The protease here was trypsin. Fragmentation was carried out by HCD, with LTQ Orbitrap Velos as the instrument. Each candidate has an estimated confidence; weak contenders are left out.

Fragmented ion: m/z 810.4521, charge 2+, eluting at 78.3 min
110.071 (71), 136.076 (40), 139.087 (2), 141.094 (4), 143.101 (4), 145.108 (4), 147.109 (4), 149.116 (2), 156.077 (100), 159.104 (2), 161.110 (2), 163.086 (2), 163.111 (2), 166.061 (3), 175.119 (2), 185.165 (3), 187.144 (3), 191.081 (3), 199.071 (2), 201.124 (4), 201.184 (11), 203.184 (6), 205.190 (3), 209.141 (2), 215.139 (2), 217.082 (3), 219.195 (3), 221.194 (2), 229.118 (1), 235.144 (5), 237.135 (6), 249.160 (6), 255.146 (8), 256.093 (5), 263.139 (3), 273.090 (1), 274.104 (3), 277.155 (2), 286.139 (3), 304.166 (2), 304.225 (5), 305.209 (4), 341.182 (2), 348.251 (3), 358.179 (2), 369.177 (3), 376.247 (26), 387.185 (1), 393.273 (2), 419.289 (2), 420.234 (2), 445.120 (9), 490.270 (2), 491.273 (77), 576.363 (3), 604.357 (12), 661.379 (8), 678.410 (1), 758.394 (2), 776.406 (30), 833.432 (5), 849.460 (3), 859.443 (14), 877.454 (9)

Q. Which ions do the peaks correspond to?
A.
- imm(H), 110.07
- imm(Y), 136.08
- y1, 156.08
- internal TI-CO, 187.14
- internal DT-H2O, 199.07
- internal DI-CO, 201.12
- internal TI, 215.14
- internal DT, 217.08
- internal DI, 229.12
- internal VY-CO, 235.14
- y2-H2O, 237.14
- internal YL-CO, 249.16
- y2, 255.15
- internal GDT-H2O, 256.09
- internal VY, 263.14
- internal GDT, 274.10
- internal YL, 277.16
- internal DIG, 286.14
- intact tag, 305.21
- a1, 348.25
- b1, 376.25
- internal IGDT, 387.19
- b2, 491.27
- a3, 576.36
- b3, 604.36
- b4, 661.38
- b5-H2O, 758.39
- b5, 776.41
- a6, 849.46
- b6-H2O, 859.44
- b6, 877.45

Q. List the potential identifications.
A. (+304.21)-ADIGDTIVYLVH (prob. 0.99)

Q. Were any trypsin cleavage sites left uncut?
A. No, none.